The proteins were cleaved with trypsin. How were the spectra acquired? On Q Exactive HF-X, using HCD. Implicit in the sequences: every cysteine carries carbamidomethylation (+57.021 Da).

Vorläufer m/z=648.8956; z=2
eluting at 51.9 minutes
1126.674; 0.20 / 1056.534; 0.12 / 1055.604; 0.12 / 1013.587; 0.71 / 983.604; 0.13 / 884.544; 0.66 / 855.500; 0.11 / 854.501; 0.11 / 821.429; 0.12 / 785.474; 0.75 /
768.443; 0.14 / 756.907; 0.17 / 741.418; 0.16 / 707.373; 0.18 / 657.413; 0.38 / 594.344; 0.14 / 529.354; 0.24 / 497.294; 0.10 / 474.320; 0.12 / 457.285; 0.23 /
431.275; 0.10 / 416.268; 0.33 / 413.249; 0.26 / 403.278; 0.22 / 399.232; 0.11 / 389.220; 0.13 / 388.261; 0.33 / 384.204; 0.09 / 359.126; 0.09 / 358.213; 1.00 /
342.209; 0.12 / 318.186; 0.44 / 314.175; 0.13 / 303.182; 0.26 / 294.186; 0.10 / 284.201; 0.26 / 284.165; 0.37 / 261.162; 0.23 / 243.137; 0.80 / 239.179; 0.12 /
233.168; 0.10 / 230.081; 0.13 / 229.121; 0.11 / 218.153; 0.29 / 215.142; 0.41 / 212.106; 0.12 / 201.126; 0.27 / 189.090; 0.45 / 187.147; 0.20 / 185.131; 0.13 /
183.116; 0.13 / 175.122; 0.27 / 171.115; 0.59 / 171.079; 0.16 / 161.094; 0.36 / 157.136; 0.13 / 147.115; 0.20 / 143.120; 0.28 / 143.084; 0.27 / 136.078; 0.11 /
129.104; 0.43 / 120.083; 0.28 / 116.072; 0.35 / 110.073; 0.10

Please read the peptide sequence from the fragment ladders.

Precursor: m/z 648.8956; charge: 2+; neutral mass: 1295.777 Da.

y series, read from the C-terminus, beginning at water plus a proton (19.018):
y1 175.122: +156.104 = R
y2 303.182: +128.060 = Q
y3 416.268: +113.086 = L/I
y4 529.354: +113.086 = L/I
y5 657.413: +128.059 = Q
y6 785.474: +128.061 = Q
y7 884.544: +99.070 = V
y8 1013.587: +129.043 = E
y9 1126.674: +113.087 = L/I
From the final y ion to the full peptide (MH+): 170.11 = maybe A + V, or G + L/I; order not shown

From the N-terminus, the b series, with one proton (1.007) as its origin:
b2 171.115: +170.108 = maybe A + V, or G + L/I; order not shown
b3 284.201: +113.086 = L/I
b4 413.249: +129.048 = E

Combined: <170.108>LEVQQLLQR. These steps give only the mass of each gap. Any L could be I.

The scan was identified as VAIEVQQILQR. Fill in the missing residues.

170.108 = VA (calculated 170.106)
The whole peptide comes to 1295.756 Da, against 1295.777 measured.

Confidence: 99%
Annotated peaks: {"785.474": "y6", "1013.587": "y8", "884.544": "y7", "171.115": "b2", "657.413": "y5", "416.268": "y3", "143.120": "a2", "175.122": "y1", "284.201": "b3", "413.249": "b4", "303.182": "y2", "529.354": "y4", "1126.674": "y9", "768.443": "y6-NH3", "314.175": "internal AIE", "342.209": "internal IEV"}
Another precursor seems to contribute: STIEVNDESLLFHVPNK (3+, m/z 648.01): y1 147.115, b2 189.090, y2 261.162, y3 358.213, y4 457.285, y5 594.344, y6 741.418, y7 854.501